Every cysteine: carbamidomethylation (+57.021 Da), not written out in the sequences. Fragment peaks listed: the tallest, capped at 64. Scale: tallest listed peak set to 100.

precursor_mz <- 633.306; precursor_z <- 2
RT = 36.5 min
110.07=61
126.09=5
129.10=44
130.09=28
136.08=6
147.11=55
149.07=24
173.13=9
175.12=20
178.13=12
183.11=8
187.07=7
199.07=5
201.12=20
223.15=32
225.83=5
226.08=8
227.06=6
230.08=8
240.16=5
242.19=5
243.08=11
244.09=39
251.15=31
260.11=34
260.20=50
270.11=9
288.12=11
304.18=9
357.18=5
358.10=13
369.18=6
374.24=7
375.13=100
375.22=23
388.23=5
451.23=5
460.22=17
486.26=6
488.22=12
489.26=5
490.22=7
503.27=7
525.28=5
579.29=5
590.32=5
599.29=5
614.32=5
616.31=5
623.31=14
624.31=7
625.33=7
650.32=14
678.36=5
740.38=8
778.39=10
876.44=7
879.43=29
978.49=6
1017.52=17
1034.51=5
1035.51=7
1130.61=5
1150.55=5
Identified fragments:
y1 +R 175.12
y3 +NV 388.23
y5 +FD 650.32
y6 +Q 778.39
y7 +T 879.43
y8 +V 978.49
b2 +AD 187.07
b3 +T 288.12
b3-H2O 270.11
b4-H2O 369.18
parent-H2O^2+ 624.31
Possible peptides:
#1 ADTVTQFDNVR	0.90
Chemical formula: C53H84N16O20 | Intensity explained: 13% | Protein match: SWI/SNF complex subunit SMARCC2 (SMARCC2, Q8TAQ2) | Measured neutral mass: 1264.597 Da | Termini: one end was not made by the enzyme | Stretches of unproven order: A1-D2, F7-D8, N9-V10

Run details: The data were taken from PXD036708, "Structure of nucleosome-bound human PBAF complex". Sample source (organism): Homo sapiens. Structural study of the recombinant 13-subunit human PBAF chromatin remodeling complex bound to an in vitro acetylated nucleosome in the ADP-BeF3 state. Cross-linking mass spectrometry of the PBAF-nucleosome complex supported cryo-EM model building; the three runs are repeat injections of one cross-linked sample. Conditions of this sample: strain: Expi293F; material: purified recombinant PBAF complex bound to acetylated nucleosome; treatment: DSS cross-linking with ADP-BeF3. The sample was digested using trypsin. Peptides were fragmented with HCD and the spectra were recorded on Q Exactive.